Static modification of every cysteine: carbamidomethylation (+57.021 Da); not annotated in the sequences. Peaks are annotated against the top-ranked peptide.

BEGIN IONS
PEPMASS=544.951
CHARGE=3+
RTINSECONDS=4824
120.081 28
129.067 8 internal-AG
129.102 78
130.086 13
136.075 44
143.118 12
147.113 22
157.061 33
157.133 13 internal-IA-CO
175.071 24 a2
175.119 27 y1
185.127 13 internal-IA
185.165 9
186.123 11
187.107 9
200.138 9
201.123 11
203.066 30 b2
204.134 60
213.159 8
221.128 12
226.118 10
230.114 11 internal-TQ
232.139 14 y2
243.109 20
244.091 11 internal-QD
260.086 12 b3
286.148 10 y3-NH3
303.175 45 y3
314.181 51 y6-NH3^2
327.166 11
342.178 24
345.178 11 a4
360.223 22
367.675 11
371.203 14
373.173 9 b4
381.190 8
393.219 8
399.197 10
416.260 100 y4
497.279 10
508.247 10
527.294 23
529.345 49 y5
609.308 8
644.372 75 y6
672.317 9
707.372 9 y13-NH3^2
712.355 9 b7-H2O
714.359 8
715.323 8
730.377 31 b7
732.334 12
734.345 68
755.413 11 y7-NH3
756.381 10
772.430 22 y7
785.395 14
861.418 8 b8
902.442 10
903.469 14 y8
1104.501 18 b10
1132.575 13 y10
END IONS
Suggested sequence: SDGLKTQMQDIIAGR [0.99]
Molecular formula: C67H117N21O24S | Backbone bonds with an ion: 12 of 14 | Organism: Bacillus atrophaeus

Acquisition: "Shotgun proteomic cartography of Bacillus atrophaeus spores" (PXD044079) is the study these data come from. Species: Bacillus atrophaeus ATCC 9372. Conditions of this sample: strain: ATCC 9372; material: spores; extract: SDS-PAGE single band, trypsin digest. The peptides result from digestion with trypsin. Mass spectrometer: Q Exactive HF.